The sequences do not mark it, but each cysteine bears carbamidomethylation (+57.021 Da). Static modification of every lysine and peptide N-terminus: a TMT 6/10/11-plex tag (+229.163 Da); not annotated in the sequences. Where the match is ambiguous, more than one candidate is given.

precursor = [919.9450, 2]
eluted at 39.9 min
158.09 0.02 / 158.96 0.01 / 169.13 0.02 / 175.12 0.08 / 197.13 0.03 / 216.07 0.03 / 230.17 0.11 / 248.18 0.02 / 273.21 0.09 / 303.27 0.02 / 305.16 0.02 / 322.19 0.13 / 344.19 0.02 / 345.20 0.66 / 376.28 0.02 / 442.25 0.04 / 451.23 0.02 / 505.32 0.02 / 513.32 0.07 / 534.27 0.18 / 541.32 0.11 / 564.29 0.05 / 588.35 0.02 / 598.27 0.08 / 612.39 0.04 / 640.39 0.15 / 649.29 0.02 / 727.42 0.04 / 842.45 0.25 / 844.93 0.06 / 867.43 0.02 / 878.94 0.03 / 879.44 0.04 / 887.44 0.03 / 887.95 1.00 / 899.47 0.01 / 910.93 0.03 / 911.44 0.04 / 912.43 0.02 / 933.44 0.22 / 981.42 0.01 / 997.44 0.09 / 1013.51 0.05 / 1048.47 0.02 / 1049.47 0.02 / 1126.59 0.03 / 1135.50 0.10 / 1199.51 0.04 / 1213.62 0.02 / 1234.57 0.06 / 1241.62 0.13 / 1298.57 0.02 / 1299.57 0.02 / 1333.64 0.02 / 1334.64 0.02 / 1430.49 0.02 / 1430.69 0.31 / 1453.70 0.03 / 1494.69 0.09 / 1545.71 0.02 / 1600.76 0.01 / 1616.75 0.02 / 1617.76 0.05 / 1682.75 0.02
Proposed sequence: DPVVSN(deam)GNLDM(ox)EFR (confidence 99%)
Elemental formula: C75[13C]4H124N19[15N]O28S; Calculated monoisotopic mass: 1837.8719 Da; Bond coverage: 13 of 13; From protein: Phospholipid transfer protein (Pltp, P55065); Position in protein: 222-235; Species: Mus musculus; Measured neutral mass: 1837.875 Da; Residues the ladder does not order: none
Interpreted peaks: 158.09 y1-NH3; 169.13 internal PV-CO; 175.12 y1; 197.13 internal PV; 230.17 tag ion; 305.16 y2-NH3; 322.19 y2; 345.20 b1; 442.25 b2; 451.23 y3; 513.32 a3; 534.27 y4-CH4SO; 541.32 b3; 598.27 y4; 612.39 a4; 640.39 b4; 649.29 y5-CH4SO; 727.42 b5; 842.45 b6; 887.95 prec-CH4SO++; 899.47 b7; 910.93 prec-H2O++; 911.44 prec-H2O++ iso1; 933.44 y8-CH4SO; 997.44 y8; 1013.51 b8; 1048.47 y9-CH4SO; 1049.47 y9-CH4SO iso1; 1126.59 b9; 1135.50 y10-CH4SO; 1199.51 y10; 1213.62 a10; 1234.57 y11-CH4SO; 1241.62 b10; 1298.57 y11; 1299.57 y11 iso1; 1333.64 y12-CH4SO; 1334.64 y12-CH4SO iso1; 1430.69 y13-CH4SO; 1453.70 b12-CH4SO; 1494.69 y13

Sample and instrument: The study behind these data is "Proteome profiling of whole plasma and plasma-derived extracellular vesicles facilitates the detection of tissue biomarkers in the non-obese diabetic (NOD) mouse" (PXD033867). The material is from Mus musculus. Plasma from pre-diabetic NOD mice (a type 1 diabetes model) was profiled as whole depleted plasma and as plasma-derived extracellular vesicle fractions. The aim was to test whether parallel analysis increases proteome depth and helps find tissue-enriched proteins. Conditions of this sample: strain: NOD; fraction: HiRIEF fraction 02. The peptides result from digestion with trypsin. MS/MS on Q Exactive HF, fragmentation by HCD.